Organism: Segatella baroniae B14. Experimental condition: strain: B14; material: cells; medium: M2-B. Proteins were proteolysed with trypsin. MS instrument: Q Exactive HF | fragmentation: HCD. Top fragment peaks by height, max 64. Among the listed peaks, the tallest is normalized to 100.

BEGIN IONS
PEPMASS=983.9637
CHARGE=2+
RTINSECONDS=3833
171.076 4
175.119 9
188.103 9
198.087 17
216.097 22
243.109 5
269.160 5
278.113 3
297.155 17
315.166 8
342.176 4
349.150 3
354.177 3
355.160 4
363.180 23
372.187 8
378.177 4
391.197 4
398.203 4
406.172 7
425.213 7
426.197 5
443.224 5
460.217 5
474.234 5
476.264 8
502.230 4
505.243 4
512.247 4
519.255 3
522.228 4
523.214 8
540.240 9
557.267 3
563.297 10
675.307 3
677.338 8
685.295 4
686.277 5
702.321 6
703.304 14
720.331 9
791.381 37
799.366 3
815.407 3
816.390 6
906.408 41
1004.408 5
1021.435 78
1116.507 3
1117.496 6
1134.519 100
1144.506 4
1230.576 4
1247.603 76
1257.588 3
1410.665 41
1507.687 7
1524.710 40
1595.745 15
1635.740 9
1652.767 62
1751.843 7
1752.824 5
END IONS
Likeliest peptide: NTVGANYLLDDNNSIGMR [99%]
Calculated monoisotopic mass: 1965.9214 Da; Precursor mass error: -4.4 ppm; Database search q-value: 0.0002; Taxon: Segatella baroniae; Precursor neutral mass: 1965.913 Da; Order not fixed by the main ion series: N1-T2, G16-M17
Peaks accounted for:
- 175.119: y1+
- 363.180: y3+
- 476.264: y4+
- 563.297: y5+
- 677.338: y6+
- 791.381: y7+
- 906.408: y8+
- 1021.435: y9+
- 1134.519: y10+
- 1247.603: y11+
- 1410.665: y12+
- 1524.710: y13+
- 1595.745: y14+
- 1652.767: y15+
- 1751.843: y16+
- 216.097: b2+
- 315.166: b3+
- 372.187: b4+
- 443.224: b5+
- 557.267: b6+
- 720.331: b7+
- 1004.408: y9-NH3+
- 1116.507: y10-H2O+
- 1117.496: y10-NH3+
- 1230.576: y11-NH3+
- 1507.687: y13-NH3+
- 1635.740: y15-NH3+
- 198.087: b2-H2O+
- 297.155: b3-H2O+
- 354.177: b4-H2O+
- 355.160: b4-NH3+
- 425.213: b5-H2O+
- 426.197: b5-NH3+
- 540.240: b6-NH3+
- 702.321: b7-H2O+
- 703.304: b7-NH3+
- 815.407: b8-H2O+
- 816.390: b8-NH3+
- 188.103: a2+
- 243.109: internal GAN
- 278.113: internal NY
- 342.176: internal VGAN
- 349.150: internal ANY
- 391.197: internal NYL
- 406.172: internal GANY